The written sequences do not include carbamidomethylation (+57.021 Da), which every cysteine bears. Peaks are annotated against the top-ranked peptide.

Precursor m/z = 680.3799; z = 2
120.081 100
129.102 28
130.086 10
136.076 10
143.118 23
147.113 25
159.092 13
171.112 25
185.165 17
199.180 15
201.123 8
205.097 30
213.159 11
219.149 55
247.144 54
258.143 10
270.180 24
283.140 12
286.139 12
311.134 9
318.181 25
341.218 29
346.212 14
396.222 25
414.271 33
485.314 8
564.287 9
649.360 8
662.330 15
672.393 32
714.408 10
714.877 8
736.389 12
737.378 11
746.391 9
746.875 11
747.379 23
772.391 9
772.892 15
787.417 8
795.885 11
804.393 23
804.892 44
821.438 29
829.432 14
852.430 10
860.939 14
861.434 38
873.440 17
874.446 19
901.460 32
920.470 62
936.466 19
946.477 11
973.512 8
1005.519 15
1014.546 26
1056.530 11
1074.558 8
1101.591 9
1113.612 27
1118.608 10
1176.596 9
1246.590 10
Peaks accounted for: 147.11 is y(1) +K; 672.39 is y(6); 787.42 is y(7) +D; 901.46 is y(8) +N; 1014.55 is y(9) +I; 1113.61 is y(10) +V; 247.14 is b(2) +FV; 346.21 is b(3) +V; 129.10 is y(1)-18; 130.09 is y(1)-17; 219.15 is a(2); 120.08 is immonium F
Best candidate: FVVINDPELSVK (prob. 0.99)
Calculated monoisotopic mass: 1358.7446 Da
Precursor mass error: +0.5 ppm
Matched intensity: 32%
Observed mass: 1358.745 Da
Order not shown by the fragments: F1-V2, P7-V11

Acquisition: The protease used was trypsin. The mass spectrometer used was Orbitrap Exploris 480, with HCD as the fragmentation method.